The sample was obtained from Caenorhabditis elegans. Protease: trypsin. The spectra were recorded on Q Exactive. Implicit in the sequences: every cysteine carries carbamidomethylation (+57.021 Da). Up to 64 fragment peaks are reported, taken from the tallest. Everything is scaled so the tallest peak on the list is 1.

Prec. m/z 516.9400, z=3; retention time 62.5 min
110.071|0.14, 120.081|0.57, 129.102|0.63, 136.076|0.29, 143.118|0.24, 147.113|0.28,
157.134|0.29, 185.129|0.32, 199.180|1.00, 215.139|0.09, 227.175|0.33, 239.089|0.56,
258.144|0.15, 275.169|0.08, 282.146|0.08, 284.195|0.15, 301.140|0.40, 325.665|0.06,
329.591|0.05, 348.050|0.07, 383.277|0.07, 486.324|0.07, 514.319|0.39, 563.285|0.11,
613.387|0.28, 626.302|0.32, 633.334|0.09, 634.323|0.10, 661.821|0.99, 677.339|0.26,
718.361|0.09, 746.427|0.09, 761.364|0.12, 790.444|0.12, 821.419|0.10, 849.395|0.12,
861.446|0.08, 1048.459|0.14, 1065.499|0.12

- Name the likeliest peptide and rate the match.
  LIASVDEFRNEQK [confident]

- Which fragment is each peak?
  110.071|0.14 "unknown", 120.081|0.57 "imm(F)", 129.102|0.63 "y1-H2O", 136.076|0.29 "unknown", 143.118|0.24 "unknown", 147.113|0.28 "y1",
157.134|0.29 "internal-IA-CO", 185.129|0.32 "internal-IA", 199.180|1.00 "a2", 215.139|0.09 "unknown", 227.175|0.33 "b2", 239.089|0.56 "unknown",
258.144|0.15 "y2-NH3", 275.169|0.08 "y2", 282.146|0.08 "unknown", 284.195|0.15 "unknown", 301.140|0.40 "unknown", 325.665|0.06 "unknown",
329.591|0.05 "unknown", 348.050|0.07 "unknown", 383.277|0.07 "unknown", 486.324|0.07 "unknown", 514.319|0.39 "unknown", 563.285|0.11 "unknown",
613.387|0.28 "unknown", 626.302|0.32 "y10^2+", 633.334|0.09 "unknown", 634.323|0.10 "unknown", 661.821|0.99 "y11^2+", 677.339|0.26 "unknown",
718.361|0.09 "y12^2+", 746.427|0.09 "unknown", 761.364|0.12 "unknown", 790.444|0.12 "unknown", 821.419|0.10 "y6", 849.395|0.12 "unknown",
861.446|0.08 "unknown", 1048.459|0.14 "y8-NH3", 1065.499|0.12 "y8"

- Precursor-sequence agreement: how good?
  From the calculated m/z, 516.9387, an error of +2.5 ppm follows.

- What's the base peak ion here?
  m/z 199.180 is assigned as a2, that is, the first 2 residues (LI), charge 1+, minus CO.

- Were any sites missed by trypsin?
  Missed sites: 1, after R9.